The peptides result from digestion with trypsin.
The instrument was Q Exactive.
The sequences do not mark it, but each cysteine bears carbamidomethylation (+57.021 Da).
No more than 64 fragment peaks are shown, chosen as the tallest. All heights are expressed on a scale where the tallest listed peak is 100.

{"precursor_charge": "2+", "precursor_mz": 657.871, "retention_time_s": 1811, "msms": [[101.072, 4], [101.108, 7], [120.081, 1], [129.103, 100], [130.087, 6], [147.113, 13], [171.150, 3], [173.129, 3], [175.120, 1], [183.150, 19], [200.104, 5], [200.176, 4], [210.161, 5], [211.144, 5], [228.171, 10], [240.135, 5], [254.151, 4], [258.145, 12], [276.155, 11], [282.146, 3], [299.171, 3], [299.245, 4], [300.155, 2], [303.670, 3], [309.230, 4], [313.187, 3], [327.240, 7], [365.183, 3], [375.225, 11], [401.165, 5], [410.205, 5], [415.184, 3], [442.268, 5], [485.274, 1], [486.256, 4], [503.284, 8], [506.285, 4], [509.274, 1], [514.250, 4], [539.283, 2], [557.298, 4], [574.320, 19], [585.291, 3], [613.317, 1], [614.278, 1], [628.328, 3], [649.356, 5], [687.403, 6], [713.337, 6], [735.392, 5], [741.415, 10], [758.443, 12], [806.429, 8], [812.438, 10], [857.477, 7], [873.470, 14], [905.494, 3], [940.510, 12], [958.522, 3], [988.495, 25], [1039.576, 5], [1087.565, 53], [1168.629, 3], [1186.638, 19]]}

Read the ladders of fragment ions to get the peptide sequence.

A neutral mass of 1313.727 Da follows from the precursor at m/z 657.871 with charge 2+.

From a start of water plus a proton (19.018), the y ions read from the C-terminal end:
y1 147.113: +128.095 = K
y2 276.155: +129.042 = E
y3 375.225: +99.070 = V
y4 503.284: +128.059 = Q
y5 574.320: +71.036 = A
y6 687.403: +113.083 = L/I
y7 758.443: +71.040 = A
y8 873.470: +115.027 = D
y9 988.495: +115.025 = D
y10 1087.565: +99.070 = V
y11 1186.638: +99.073 = V
The whole peptide (MH+) lies 128.10 above the last y ion, matching K

b ladder from the N-terminus, baseline proton = 1.007:
b2 228.171: +227.164 = a gap that fits K + V (order open)
b3 327.240: +99.069 = V
b4 442.268: +115.028 = D
b5 557.298: +115.030 = D
b6 628.328: +71.030 = A
b7 741.415: +113.087 = L/I
b9 940.510: +199.095 = a gap that fits A + Q (order open)
b10 1039.576: +99.066 = V
b11 1168.629: +129.053 = E
From the final b ion to the whole peptide (MH+ minus water): 128.10 = K

This spectrum was matched to KVVDDAIAQVEK, which has a computed mass of 1313.719 Da. The steps do not tell L from I, so the letters chosen there are not shown by the ladders.

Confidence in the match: 99%
Assigned peaks:
immonium Q: 101.072
a1: 101.108
y1-H2O: 129.103
y1-NH3: 130.087
y1: 147.113
AQ internal: 200.104
a2: 200.176
b2-H2O: 210.161
b2-NH3: 211.144
b2: 228.171
y2-H2O: 258.145
y2: 276.155
AQV internal: 299.171
a3: 299.245
DAI internal: 300.155
b3-H2O: 309.230
IAQ internal: 313.187
b3: 327.240
y3: 375.225
VDDA internal: 401.165
DDAI internal: 415.184
b4: 442.268
y4-H2O: 485.274
y4-NH3: 486.256
y4: 503.284
b5-H2O: 539.283
b5: 557.298
y5: 574.320
b6: 628.328
parent-NH3++: 649.356
y6: 687.403
b7: 741.415
y7: 758.443
y8: 873.470
b9: 940.510
y9: 988.495
b10: 1039.576
y10: 1087.565
b11: 1168.629
y11: 1186.638